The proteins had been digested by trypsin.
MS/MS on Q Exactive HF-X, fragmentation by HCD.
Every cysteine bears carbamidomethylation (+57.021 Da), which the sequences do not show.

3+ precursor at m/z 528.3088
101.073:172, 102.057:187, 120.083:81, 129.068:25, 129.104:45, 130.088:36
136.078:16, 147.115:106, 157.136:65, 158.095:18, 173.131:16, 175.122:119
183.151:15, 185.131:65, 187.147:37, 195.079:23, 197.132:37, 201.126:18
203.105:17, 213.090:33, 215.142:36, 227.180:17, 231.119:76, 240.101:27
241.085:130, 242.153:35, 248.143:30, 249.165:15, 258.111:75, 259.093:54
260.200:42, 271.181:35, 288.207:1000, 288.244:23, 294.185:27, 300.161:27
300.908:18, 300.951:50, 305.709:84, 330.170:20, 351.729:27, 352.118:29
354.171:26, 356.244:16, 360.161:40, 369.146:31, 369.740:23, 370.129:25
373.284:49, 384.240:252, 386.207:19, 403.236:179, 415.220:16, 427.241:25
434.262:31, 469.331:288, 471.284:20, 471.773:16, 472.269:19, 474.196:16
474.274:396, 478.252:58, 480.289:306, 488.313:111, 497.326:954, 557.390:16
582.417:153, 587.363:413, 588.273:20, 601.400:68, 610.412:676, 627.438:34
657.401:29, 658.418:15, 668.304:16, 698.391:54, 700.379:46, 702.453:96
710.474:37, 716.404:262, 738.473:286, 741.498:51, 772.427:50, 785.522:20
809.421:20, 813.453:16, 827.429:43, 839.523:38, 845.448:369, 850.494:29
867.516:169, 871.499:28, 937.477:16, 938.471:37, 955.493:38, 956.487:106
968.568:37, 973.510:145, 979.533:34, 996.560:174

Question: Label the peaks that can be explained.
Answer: 288.21 y(2)+ | 497.33 b(4)+ | 610.41 b(5)+ | 587.36 y(5)+ | 474.27 y(4)+ | 845.45 y(7)+ | 469.33 a(4)+ | 738.47 b(6)+ | 716.40 y(6)+ | 384.24 b(3)+ | 102.06 Imm-E | 403.24 y(3)+ | 996.56 b(8)+ | 101.07 Imm-Q | 867.52 b(7)+ | 582.42 a(5)+ | 973.51 y(8)+ | 175.12 y(1)+ | 956.49 y(8)-NH3+ | 305.71 b(5)++ | 258.11 int. QE | 157.14 int. LA-CO | 185.13 int. LA | 478.25 y(8)-H2O++ | 698.39 y(6)-H2O+ | 839.52 a(7)+ | 955.49 y(8)-H2O+ | 968.57 a(8)+ | 710.47 a(6)+ | 271.18 y(2)-NH3+ | 242.15 int. LQ | 979.53 b(8)-NH3+ | 434.26 b(7)++ | 850.49 b(7)-NH3+ | 240.10 int. QE-H2O | 294.19 y(5)++ | 300.16 int. LAD | 369.74 b(6)++ | 386.21 y(3)-NH3+ | 158.10 y(1)-NH3+ | 227.18 int. LL | 356.24 a(3)+ | 249.17 b(4)++

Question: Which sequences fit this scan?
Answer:
1) RLNLLQEELADLR (prob. 99%)

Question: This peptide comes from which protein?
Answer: Chaperone protein ClpB (clpB, A0A5F0MCG8, Carnobacterium divergens), residues 442 to 454.

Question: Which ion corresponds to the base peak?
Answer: The signal at m/z 288.207 is annotated y(2)+: the last 2 residues (LR), charge 1+.